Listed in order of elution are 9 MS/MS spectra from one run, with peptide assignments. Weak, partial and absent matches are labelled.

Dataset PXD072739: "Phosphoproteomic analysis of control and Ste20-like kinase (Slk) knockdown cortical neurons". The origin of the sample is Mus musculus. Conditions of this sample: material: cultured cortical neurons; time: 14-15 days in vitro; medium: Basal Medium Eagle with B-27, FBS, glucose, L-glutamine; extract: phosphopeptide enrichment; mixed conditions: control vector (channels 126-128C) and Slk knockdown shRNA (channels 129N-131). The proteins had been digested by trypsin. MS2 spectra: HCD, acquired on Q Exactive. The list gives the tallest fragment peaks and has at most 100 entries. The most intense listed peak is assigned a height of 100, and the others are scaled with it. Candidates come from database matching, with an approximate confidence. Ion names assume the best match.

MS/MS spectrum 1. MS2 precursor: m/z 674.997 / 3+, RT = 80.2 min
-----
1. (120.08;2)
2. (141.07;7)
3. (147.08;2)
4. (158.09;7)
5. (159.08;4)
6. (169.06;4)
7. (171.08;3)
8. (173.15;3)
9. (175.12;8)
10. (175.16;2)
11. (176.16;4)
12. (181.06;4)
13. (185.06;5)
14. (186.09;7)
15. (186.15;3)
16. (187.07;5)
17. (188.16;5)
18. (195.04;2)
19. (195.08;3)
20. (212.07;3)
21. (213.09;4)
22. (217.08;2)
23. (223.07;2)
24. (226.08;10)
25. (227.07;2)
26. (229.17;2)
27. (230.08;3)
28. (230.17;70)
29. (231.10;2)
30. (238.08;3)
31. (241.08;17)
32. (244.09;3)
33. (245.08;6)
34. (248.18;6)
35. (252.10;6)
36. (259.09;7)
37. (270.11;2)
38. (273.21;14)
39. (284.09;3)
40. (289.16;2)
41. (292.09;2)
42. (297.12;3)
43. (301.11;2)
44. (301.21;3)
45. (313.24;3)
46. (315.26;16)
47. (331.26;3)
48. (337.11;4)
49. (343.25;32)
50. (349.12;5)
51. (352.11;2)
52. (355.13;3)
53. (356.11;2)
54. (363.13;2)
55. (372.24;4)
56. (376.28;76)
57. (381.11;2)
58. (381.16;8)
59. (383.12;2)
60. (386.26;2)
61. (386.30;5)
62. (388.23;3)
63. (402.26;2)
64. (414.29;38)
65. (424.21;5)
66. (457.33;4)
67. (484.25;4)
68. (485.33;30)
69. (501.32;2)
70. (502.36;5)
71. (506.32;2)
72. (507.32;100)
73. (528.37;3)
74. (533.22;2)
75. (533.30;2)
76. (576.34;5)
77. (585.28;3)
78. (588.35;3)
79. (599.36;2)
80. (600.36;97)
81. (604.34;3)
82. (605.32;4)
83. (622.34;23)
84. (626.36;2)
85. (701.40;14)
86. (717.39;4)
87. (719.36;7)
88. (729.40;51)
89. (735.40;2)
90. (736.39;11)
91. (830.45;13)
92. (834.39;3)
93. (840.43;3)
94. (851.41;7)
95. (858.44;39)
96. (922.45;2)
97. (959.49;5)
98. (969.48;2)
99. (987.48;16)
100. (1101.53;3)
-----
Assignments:
  507.32 y2
  600.36 b4
  376.28 y1
  230.17 whole tag
  729.40 b5
  858.44 b6
  414.29 b2
  343.25 b1
  485.33 b3
  622.34 y3
  241.08 EE-18 internal
  987.48 b7
  315.26 a1
  701.40 a5
  830.45 a6
  736.39 y4
  226.08 EN-18 internal
  851.41 y5
  186.09 NA internal
  158.09 NA-28 internal
  259.09 EE internal
  719.36 y4-17
  245.08 DE internal
  386.30 a2
  187.07 AD internal
  959.49 a7
  605.32 y3-17
  159.08 AD-28 internal
  457.33 a3
  1101.53 b8
  834.39 y5-17
  840.43 b6-18
  230.08 DN internal
  244.09 EN internal
  604.34 y3-18
  217.08 DE-28 internal
  231.10 EE-28 internal
  969.48 b7-18
  922.45 y6
  227.07 DE-18 internal
  301.11 NAD internal
Peptide candidates:
* (+229.16)-LAADEEENADNN(+0.98)MK(+229.16)	confident

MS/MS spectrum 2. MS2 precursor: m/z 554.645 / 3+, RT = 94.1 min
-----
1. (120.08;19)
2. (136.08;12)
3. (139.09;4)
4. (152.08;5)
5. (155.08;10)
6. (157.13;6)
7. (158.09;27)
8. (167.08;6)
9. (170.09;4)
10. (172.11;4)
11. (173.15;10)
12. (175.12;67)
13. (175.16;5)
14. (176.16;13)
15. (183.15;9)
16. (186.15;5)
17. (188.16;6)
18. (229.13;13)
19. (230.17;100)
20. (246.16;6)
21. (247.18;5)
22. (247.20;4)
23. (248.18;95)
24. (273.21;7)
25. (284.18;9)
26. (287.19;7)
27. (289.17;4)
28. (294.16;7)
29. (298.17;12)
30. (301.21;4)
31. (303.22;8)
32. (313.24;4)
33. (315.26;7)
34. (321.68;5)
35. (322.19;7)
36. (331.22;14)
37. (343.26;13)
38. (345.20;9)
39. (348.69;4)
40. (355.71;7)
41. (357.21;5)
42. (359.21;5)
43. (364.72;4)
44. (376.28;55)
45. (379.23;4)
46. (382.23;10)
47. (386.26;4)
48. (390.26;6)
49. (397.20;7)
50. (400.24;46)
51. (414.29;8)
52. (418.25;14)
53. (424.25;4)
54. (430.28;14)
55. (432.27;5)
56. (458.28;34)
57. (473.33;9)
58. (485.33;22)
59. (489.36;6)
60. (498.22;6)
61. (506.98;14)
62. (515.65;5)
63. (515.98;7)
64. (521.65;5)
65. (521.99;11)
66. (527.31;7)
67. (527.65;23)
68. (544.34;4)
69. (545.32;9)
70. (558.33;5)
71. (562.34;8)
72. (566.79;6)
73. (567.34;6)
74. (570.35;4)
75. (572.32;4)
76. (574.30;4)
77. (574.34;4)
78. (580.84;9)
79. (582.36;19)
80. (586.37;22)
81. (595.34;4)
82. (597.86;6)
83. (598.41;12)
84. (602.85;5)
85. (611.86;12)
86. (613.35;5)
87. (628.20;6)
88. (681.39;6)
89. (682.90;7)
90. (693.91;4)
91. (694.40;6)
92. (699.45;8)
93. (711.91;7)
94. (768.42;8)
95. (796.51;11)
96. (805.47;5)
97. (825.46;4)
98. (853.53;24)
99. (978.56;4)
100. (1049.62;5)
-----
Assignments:
  230.17 whole tag
  175.12 y1
  400.24 b2-98
  158.09 y1-17
  853.53 y9
  586.37 y6
  582.36 y12(2+)
  430.28 y4
  331.22 b1
  229.13 y2-17
  796.51 y8
  521.99 p-98(3+) M+1
  303.22 a1
  699.45 y7
  355.71 b5-98(2+)
  246.16 y2
  566.79 b9(2+)
  567.34 b10-98(2+)
  498.22 b2
  602.85 b11-98(2+)
  521.65 p-98(3+)
  1049.62 y11-17
Peptide candidates:
* (+229.16)-TS(+79.97)PGRGPLGVALAR at M+1	confident

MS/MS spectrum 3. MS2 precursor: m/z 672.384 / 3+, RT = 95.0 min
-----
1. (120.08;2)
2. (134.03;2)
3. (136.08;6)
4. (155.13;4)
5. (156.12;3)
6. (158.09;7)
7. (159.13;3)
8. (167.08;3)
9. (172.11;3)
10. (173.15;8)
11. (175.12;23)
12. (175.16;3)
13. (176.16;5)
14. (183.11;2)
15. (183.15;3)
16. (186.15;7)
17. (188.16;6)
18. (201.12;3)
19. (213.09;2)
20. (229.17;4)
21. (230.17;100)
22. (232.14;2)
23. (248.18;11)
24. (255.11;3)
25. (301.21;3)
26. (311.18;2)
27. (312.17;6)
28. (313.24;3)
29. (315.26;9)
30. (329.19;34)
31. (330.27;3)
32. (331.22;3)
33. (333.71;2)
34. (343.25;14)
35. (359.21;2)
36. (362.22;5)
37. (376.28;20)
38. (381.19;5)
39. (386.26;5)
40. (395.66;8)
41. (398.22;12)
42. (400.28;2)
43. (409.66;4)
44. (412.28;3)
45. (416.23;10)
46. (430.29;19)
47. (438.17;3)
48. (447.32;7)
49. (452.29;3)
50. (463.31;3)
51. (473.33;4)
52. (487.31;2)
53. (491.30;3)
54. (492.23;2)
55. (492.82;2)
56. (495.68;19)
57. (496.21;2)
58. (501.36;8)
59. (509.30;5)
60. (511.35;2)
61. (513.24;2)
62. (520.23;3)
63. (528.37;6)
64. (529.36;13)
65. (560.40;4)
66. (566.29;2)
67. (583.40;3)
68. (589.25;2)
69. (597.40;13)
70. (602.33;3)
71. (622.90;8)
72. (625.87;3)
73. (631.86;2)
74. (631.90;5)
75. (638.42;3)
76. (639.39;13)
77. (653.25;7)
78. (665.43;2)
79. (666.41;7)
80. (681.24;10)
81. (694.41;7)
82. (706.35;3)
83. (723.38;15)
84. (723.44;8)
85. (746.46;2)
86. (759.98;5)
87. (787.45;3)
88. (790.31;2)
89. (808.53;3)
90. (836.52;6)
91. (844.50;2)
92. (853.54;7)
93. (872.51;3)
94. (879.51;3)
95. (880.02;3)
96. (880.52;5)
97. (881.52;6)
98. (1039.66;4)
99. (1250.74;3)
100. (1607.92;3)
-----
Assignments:
  230.17 whole tag
  329.19 y3
  175.12 y1
  430.29 b2
  723.38 y7-98
  343.25 b1
  597.40 b7(2+)
  529.36 b3
  639.39 p-98(3+)
  398.22 y4-98
  315.26 a1
  501.36 a3
  723.44 b5
  158.09 y1-17
  666.41 b4
  694.41 y11-98(2+)
  312.17 y3-17
  836.52 b6
  528.37 GLK(+229.16) internal
  381.19 SVHG internal
  362.22 b5(2+)
  759.98 b10(2+)
  625.87 y10-98(2+)
  638.42 a4
  808.53 a6
  1250.74 y10-98
  787.45 y13-98(2+)
  412.28 b2-18
  232.14 y2
  511.35 b3-18
  665.43 HGLK(+229.16) internal
  513.24 y5-98
  311.18 y3-18
  333.71 b4(2+)
Peptide candidates:
* (+229.16)-LSVHGLK(+229.16)PLDS(+79.97)PGR at M+1	confident

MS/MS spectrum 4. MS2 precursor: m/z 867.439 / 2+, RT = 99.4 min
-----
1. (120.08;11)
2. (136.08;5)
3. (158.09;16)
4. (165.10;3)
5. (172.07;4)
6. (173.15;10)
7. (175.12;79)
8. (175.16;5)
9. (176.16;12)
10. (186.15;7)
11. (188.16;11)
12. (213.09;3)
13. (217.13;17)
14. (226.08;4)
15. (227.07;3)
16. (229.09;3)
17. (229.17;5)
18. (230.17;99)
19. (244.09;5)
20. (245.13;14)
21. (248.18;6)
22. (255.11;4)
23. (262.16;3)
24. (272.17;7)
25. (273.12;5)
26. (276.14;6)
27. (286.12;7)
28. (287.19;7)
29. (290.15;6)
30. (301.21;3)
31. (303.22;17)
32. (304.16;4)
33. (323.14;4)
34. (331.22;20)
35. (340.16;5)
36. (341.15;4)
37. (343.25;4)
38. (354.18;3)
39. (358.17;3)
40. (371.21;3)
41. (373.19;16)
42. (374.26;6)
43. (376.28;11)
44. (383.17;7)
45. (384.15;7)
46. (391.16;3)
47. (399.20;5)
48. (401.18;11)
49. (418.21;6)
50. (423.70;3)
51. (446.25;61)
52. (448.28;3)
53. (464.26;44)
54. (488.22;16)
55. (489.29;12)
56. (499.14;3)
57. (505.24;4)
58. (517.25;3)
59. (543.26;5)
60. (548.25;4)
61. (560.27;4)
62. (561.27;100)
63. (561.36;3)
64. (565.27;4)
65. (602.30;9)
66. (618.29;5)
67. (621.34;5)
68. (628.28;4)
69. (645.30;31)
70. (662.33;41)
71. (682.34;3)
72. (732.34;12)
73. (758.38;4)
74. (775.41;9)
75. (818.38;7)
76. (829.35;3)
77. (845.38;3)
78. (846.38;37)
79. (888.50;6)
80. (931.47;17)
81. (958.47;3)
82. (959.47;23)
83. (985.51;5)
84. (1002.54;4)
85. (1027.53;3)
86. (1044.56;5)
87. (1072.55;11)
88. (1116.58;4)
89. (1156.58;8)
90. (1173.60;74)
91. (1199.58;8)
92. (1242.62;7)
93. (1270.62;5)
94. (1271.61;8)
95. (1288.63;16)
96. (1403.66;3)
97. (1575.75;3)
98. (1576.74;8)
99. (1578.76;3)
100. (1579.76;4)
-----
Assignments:
  561.27 b3
  230.17 whole tag
  175.12 y1
  1173.60 y10
  446.25 b2
  662.33 y5
  846.38 b6
  645.30 y5-17
  959.47 b7
  331.22 b1
  931.47 a7
  217.13 PF-28 internal
  303.22 a1
  488.22 PFQD internal
  158.09 y1-17
  1288.63 y11
  373.19 PFQ internal
  245.13 PF internal
  732.34 b5
  120.08 immonium F
  401.18 y3-17
  1072.55 b8
  775.41 y6
  1156.58 y10-17
  1271.61 y11-17
  818.38 a6
  286.12 GNN internal
  418.21 y3
  290.15 y2
  888.50 y7
  276.14 FQ internal
  1270.62 y11-18
  985.51 y8-17
  399.20 GNNL internal
  244.09 QD internal
  618.29 b4
  1044.56 a8
  543.26 b3-18
  273.12 y2-17
  548.25 y4-17
  1116.58 y9
  1002.54 y8
  758.38 y6-17
  565.27 y4
  172.07 GN internal
  391.16 FQD internal
  1403.66 y12
  229.09 NN internal
  829.35 b6-17
Peptide candidates:
* (+229.16)-TDN(+0.98)GNNLLPFQDR	confident

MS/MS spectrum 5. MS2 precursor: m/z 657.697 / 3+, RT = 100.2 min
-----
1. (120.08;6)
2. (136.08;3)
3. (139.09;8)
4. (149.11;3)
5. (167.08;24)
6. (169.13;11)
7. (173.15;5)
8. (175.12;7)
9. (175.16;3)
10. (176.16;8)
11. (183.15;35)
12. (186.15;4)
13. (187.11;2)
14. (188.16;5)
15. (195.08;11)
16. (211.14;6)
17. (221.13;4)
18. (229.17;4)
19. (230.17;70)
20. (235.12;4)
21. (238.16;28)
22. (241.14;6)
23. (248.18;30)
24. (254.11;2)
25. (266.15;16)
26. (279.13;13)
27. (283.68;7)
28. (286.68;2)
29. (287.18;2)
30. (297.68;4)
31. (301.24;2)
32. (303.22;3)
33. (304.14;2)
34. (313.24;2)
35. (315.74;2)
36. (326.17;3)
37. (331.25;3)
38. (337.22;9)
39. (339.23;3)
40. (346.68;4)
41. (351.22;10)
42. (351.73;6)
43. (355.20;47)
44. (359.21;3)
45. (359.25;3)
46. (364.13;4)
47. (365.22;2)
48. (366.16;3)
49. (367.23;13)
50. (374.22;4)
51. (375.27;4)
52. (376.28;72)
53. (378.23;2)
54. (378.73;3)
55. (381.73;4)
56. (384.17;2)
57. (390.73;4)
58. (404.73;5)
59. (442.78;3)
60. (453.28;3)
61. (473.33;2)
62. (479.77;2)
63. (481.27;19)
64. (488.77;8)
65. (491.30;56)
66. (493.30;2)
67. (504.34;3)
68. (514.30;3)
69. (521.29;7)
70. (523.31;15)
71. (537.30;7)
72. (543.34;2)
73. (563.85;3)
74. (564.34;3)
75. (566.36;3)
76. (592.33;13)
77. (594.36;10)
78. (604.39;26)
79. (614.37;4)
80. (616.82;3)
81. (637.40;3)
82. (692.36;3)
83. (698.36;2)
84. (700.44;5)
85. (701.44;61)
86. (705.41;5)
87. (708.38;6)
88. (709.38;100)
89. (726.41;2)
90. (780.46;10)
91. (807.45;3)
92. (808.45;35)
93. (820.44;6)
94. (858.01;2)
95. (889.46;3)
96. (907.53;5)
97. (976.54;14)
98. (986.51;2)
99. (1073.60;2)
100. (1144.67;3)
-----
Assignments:
  709.38 b4
  376.28 y1
  230.17 whole tag
  701.44 y4
  491.30 y2
  355.20 b4(2+)
  808.45 b5
  183.15 PI-28 internal
  604.39 y3
  481.27 b2
  976.54 b7-98
  367.23 b1
  351.22 y4(2+)
  594.36 b3
  780.46 a5
  488.77 b7-98(2+)
  537.30 b8-98(2+)
  211.14 PI internal
  241.14 b2(2+)
  907.53 b6
  404.73 b5(2+)
  346.68 b4-17(2+)
  364.13 VS(+79.97)P internal
  297.68 b3(2+)
  326.17 PIN(+0.98) internal
  566.36 a3
  339.23 a1
  453.28 a2
  359.25 y1-17
  692.36 b4-17
  1073.60 b8-98
Peptide candidates:
* (+229.16)-HNLDVVS(+79.97)PVPIN(+0.98)K(+229.16)	fairly confident

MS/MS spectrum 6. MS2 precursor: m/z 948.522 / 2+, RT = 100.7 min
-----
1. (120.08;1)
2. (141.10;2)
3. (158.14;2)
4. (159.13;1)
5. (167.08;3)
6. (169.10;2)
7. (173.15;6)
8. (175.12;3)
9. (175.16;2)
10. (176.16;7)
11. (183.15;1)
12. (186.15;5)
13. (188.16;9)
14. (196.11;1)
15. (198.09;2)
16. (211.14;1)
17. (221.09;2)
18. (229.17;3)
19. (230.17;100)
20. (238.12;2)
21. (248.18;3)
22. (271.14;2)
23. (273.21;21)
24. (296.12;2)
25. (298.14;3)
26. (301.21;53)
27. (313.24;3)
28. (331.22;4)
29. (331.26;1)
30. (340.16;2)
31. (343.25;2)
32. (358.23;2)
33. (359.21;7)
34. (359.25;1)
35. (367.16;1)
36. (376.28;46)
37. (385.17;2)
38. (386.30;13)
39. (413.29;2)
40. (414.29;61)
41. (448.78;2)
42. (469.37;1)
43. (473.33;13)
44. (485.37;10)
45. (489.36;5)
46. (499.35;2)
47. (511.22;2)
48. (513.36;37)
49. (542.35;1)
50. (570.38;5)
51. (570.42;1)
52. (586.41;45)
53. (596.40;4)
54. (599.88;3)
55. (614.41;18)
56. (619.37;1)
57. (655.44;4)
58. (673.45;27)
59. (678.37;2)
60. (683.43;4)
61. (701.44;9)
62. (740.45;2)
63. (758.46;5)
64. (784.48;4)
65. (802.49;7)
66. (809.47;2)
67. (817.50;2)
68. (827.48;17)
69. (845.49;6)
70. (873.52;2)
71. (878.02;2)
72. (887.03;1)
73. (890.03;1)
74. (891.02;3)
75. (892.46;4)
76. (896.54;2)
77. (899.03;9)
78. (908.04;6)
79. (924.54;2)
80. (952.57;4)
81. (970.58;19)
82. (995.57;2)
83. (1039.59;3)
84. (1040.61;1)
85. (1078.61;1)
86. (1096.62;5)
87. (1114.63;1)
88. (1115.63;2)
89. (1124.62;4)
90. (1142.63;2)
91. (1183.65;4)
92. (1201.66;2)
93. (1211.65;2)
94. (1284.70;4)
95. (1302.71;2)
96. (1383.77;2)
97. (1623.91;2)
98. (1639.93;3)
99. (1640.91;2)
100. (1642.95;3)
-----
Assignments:
  230.17 whole tag
  414.29 b2
  301.21 b1
  376.28 y1
  586.41 y3
  513.36 b3
  673.45 y4
  273.21 a1
  970.58 y7
  614.41 b4
  827.48 b7-98
  386.30 a2
  485.37 a3
  701.44 b5
  899.03 p-98(2+)
  802.49 y5
  758.46 b6
  489.36 y2
  1096.62 y9-98
  683.43 b5-18
  1284.70 y11-98
  1124.62 b10-98
  784.48 y5-18
  655.44 y4-18
  1183.65 y10-98
  952.57 y7-18
  596.40 b4-18
  1039.59 y8-98
  298.14 PAE internal
  1383.77 y12-98
  873.52 y6
  169.10 PA internal
  995.57 b9-98
  141.10 PA-28 internal
  1211.65 b11-98
  740.45 b6-18
  924.54 b8-98
  385.17 PAES internal
  359.25 y1-17
  183.15 PL-28 internal
  211.14 PL internal
Peptide candidates:
* (+229.16)-ALVTSGS(+79.97)PAESPLK(+229.16) at M+1	confident

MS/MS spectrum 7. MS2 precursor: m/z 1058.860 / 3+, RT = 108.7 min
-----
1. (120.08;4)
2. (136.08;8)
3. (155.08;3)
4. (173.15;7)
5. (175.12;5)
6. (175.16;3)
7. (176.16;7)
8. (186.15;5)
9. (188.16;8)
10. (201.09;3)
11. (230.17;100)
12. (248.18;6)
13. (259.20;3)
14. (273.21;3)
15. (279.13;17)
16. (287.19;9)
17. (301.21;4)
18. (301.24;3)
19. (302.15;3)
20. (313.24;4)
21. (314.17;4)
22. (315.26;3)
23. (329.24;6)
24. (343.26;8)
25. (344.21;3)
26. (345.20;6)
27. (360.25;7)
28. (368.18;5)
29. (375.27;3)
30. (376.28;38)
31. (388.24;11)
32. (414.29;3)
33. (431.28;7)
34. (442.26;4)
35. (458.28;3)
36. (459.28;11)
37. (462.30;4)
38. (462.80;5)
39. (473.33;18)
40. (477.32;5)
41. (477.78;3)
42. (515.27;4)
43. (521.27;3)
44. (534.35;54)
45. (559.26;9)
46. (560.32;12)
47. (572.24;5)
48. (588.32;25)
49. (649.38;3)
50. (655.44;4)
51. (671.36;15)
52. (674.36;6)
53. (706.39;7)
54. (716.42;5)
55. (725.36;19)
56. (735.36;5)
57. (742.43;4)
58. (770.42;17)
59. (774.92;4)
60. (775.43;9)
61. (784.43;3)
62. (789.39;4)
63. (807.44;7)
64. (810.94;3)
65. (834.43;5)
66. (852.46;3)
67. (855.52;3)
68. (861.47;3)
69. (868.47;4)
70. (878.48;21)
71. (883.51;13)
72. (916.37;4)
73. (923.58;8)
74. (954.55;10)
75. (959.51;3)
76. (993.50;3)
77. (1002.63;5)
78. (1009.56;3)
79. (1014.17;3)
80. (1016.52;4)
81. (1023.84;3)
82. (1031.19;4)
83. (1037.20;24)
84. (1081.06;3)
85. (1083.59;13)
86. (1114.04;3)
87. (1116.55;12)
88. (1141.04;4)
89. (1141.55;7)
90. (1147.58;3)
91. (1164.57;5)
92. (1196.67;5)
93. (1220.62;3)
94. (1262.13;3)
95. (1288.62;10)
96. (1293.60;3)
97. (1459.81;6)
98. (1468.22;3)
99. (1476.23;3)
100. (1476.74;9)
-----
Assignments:
  230.17 whole tag
  534.35 y3
  376.28 y1
  588.32 b4
  1037.20 p-64(3+)
  878.48 y7
  725.36 y12(2+)
  770.42 b6-64
  671.36 b5-64
  1083.59 b9-64
  883.51 b7-64
  560.32 a4
  388.24 b2
  459.28 b3
  954.55 b8-64
  287.19 b1
  136.08 immonium Y
  431.28 a3
  807.44 y6
  706.39 y5
  360.25 a2
  477.32 y2
  834.43 b6
  1164.57 y10
  1196.67 b10-64
  735.36 b5
  314.17 LAE internal
  259.20 a1
  649.38 y4
  1293.60 y11
  1114.04 y19(2+)
  993.50 y8
  1147.58 b9
Peptide candidates:
* (+229.16)-GTAEM(+15.99)VLAELYVSDREGNDATGDGTK(+229.16) at M+1	confident

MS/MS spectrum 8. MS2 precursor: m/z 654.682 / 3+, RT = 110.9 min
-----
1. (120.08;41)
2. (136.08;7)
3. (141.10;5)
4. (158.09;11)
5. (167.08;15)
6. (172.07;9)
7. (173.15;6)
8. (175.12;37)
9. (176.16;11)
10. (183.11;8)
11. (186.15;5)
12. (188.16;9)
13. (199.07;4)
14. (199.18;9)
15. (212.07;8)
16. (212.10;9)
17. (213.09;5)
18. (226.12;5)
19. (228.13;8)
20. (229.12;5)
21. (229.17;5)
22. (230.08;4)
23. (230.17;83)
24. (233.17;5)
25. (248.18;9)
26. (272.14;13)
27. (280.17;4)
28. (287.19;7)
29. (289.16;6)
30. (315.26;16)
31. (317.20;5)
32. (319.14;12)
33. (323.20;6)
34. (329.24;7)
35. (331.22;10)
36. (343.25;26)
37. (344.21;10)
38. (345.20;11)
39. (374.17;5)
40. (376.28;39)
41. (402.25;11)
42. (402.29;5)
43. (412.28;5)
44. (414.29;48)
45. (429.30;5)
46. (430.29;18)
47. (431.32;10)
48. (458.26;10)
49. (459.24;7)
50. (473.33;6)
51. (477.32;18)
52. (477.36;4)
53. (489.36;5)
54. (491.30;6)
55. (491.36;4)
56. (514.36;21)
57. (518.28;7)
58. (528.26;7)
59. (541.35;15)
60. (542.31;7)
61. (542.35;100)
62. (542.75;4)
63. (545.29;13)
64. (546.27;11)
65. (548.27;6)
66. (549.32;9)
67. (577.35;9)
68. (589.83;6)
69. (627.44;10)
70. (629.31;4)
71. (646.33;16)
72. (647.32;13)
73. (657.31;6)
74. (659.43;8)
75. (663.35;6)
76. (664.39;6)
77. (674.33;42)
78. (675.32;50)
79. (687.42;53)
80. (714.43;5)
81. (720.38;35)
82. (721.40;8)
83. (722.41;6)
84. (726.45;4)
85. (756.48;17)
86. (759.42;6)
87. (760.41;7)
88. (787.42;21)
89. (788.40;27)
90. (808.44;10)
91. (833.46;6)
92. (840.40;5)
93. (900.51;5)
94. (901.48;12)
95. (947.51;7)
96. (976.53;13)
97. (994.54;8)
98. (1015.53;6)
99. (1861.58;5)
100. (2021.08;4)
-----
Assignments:
  230.17 whole tag
  675.32 b4
  120.08 immonium F
  175.12 y1
  720.38 y6
  788.40 b5
  646.33 y5-17
  272.14 y2-17
  647.32 a4
  319.14 GNF internal
  901.48 b6
  546.27 b3
  402.25 y3
  345.20 b1
  158.09 y1-17
  549.32 y4
  528.26 b3-18
  459.24 b2
  760.41 a5
  518.28 a3
  947.51 y8
  1015.53 b7
  833.46 y7
  657.31 b4-18
  663.35 y5
  289.16 y2
  317.20 a1
Peptide candidates:
* (+229.16)-N(+0.98)NSELLNNLGNFINR	tentative
* (+229.16)-NN(+0.98)SELLNNLGNFINR	doubtful
* (+229.16)-NNSELLN(+0.98)NLGNFINR	doubtful
The doubt is over which residue is modified.

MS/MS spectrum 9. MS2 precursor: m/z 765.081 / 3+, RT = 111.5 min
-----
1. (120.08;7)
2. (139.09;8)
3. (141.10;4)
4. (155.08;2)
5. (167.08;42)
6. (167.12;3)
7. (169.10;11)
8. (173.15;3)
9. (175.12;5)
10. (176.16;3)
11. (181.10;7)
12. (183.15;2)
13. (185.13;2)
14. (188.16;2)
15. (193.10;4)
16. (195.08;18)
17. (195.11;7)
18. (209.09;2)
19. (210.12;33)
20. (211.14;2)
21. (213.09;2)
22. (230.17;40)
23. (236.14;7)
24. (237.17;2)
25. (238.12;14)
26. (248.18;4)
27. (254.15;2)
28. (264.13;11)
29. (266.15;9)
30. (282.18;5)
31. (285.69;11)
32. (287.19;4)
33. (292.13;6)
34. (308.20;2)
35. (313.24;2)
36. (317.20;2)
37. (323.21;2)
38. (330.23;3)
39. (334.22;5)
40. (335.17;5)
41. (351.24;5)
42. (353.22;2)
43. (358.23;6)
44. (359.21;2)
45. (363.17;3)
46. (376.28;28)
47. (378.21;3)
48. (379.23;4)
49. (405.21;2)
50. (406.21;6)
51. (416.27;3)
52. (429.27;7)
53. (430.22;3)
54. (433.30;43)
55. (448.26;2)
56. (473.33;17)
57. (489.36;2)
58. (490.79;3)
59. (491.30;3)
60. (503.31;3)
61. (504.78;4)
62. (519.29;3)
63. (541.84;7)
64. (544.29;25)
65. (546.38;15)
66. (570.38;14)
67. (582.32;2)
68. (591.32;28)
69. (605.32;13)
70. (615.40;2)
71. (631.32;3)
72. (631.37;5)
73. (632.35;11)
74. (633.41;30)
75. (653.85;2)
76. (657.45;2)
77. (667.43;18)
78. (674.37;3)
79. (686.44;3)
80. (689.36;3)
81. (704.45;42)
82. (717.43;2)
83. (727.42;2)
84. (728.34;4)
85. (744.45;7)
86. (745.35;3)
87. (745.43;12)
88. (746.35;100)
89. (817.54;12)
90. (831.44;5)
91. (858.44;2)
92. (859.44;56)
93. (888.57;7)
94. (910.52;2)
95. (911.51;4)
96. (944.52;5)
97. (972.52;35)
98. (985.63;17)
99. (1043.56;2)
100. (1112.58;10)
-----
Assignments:
  746.35 b6
  859.44 b7
  433.30 y2
  704.45 y5
  230.17 whole tag
  972.52 b8
  633.41 y4
  376.28 y1
  544.29 b4
  985.63 y8
  546.38 y3
  817.54 y6
  169.10 PA internal
  1112.58 b10-98
  266.15 PPA internal
  195.11 PP internal
  888.57 y7
  429.27 b3
  541.84 y9(2+)
  358.23 b2
  282.18 PAI internal
  831.44 a7
  944.52 a8
  141.10 PA-28 internal
  728.34 b6-18
  287.19 b1
  379.23 PPAI internal
  167.12 PP-28 internal
  330.23 a2
  416.27 y2-17
  686.44 y5-18
  631.32 b5
  353.22 PAIA internal
  1043.56 b9
  615.40 y4-18
  185.13 LA internal
Peptide candidates:
* (+229.16)-GAADSDLLAS(+79.97)PPAIASLGK(+229.16) at M+1	confident